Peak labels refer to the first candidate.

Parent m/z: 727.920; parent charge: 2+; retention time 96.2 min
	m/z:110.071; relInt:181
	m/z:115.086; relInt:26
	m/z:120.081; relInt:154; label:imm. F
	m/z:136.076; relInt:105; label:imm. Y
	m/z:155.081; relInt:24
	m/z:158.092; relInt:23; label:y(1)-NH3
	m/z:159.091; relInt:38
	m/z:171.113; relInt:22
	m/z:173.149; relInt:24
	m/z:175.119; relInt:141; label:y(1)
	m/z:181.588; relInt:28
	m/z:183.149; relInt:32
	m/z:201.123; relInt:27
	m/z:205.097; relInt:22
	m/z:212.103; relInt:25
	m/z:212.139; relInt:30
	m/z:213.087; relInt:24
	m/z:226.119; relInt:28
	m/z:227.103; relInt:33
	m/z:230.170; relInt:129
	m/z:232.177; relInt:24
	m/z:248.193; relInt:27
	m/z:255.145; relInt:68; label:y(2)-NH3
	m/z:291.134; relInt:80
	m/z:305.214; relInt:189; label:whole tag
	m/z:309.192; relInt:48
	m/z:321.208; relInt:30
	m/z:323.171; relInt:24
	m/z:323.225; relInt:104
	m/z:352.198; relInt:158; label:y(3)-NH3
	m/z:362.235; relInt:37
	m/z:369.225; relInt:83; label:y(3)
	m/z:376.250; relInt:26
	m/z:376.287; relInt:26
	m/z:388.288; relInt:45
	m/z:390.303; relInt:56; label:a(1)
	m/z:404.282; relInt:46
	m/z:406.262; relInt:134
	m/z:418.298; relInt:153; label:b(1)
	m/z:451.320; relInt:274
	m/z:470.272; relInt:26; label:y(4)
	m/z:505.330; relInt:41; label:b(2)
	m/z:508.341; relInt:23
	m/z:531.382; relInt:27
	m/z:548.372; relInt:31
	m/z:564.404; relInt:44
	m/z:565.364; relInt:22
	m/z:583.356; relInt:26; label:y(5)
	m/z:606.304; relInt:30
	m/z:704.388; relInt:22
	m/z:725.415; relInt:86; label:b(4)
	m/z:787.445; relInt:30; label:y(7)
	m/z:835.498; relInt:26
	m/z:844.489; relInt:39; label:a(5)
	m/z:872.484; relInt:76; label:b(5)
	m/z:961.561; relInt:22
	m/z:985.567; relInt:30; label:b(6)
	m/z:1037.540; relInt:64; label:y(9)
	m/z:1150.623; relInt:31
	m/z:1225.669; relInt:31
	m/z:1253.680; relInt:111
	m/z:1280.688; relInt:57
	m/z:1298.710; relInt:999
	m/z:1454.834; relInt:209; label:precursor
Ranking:
#1 (+304.21)-LSYGFLTPPR (confident, 99%)
Chemical formula: C63[13C]7H108N14[15N]2O17 | Theoretical neutral mass: 1453.8254 Da | Protein match: Ectonucleotide pyrophosphatase/phosphodiesterase family member 1 (Enpp1, P06802) | Position in protein: 716-725 | Taxon: Mus musculus | Measured neutral mass: 1453.825 Da | Order taken from the database: none

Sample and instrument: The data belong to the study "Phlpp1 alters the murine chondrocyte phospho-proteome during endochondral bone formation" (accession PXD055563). Sampled organism(s): Mus musculus. Sample details: material: chondrocytes; extract: total protein (unenriched); fraction: 08. Digestion of the proteins employed trypsin. Instrument = Orbitrap Fusion Lumos.